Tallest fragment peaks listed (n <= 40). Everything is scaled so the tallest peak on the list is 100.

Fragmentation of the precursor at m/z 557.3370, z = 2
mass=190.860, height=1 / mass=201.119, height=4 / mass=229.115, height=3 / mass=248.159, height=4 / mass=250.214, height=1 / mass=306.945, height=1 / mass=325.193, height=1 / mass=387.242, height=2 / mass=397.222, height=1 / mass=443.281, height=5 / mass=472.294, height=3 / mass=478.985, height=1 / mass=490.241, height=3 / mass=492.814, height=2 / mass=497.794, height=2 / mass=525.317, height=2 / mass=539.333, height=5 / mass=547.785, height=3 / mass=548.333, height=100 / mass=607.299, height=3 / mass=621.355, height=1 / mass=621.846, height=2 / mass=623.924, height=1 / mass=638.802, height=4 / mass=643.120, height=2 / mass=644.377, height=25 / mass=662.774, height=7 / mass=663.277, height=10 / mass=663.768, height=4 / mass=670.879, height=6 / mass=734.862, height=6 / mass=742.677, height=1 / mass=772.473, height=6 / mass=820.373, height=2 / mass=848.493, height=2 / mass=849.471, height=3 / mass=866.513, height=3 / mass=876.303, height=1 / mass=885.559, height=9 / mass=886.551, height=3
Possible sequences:
#1 EVIKPWITK | almost certain, 99%
Mods: none; Chemical formula: C54H88N12O13; Precursor mass error: +0.1 ppm; Bond coverage: 5 of 8; From protein: Serine/arginine repetitive matrix protein 1 (SRRM1, Q8IYB3); Residues: 46-54; Measured neutral mass: 1112.659 Da
Annotation: {"y2+": 248.159, "y5+": 644.377, "y6+": 772.473, "y7+": 885.559, "y7++": 443.281, "y8++": 492.814, "b2+": 229.115, "b7+": 866.513, "b7-H2O+": 848.493, "a2+": 201.119, "parent-H2O++": 548.333, "PWI internal": 397.222, "IKPW internal": 525.317}

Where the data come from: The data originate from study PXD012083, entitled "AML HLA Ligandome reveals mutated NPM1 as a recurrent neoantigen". Derived from Homo sapiens. Conditions of this sample: material: peripheral blood mononuclear cells; clinical group: acute myeloid leukemia; extract: HLA-bound peptides (immunoprecipitation). No enzymatic digestion preceded the measurement of these peptides. Precursors were fragmented using CID.